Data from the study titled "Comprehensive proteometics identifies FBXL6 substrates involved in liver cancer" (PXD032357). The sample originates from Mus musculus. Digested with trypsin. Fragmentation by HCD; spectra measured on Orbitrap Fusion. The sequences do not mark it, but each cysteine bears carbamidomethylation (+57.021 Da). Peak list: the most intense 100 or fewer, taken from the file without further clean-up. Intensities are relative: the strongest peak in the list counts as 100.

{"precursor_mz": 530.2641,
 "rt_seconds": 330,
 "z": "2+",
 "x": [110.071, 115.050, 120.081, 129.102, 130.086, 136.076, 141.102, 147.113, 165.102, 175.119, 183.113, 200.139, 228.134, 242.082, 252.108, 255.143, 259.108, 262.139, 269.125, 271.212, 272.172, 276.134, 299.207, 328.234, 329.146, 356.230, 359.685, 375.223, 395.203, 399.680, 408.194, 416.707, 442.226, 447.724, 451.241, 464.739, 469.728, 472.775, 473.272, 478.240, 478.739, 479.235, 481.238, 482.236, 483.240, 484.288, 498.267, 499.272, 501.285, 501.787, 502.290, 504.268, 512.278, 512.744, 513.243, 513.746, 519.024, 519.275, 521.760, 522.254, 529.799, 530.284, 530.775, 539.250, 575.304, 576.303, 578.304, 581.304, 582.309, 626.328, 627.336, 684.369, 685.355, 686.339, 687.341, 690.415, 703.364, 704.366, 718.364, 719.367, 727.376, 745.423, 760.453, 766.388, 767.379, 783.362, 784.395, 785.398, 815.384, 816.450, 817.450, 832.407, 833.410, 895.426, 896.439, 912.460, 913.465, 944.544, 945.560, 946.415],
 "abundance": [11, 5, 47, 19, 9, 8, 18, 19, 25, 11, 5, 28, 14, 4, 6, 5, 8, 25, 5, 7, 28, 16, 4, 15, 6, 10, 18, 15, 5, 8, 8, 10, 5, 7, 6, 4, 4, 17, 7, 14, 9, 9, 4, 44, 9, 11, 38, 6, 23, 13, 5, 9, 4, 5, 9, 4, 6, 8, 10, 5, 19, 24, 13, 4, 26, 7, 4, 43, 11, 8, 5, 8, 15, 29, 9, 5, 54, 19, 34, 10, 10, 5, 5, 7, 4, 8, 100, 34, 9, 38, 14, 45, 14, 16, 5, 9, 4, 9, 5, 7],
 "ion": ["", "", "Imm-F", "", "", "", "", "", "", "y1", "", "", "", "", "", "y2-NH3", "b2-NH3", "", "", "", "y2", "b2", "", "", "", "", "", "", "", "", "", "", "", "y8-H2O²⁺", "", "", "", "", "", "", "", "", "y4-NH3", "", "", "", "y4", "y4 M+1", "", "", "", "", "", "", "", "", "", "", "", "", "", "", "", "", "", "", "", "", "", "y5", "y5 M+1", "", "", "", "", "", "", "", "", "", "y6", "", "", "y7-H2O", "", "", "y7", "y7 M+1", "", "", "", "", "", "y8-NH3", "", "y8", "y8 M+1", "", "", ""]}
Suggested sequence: FQGTQPEPR
Assignment confidence: high
Alternative assignments: none close
Modifications: none; Elemental formula: C46H70N14O15; Error: -0.8 ppm; Intensity explained: 26%; Bonds covered: 7 of 8; Organism: Mus musculus
Apparently also in the isolation window: NLNHVSYGR, 2+, precursor 530.27. Ions: b2 (228.134), y3 (395.203), b4 (479.235), y4 (482.236), b5 (578.304), y5 (581.304), y6 (718.364), y7 (832.407)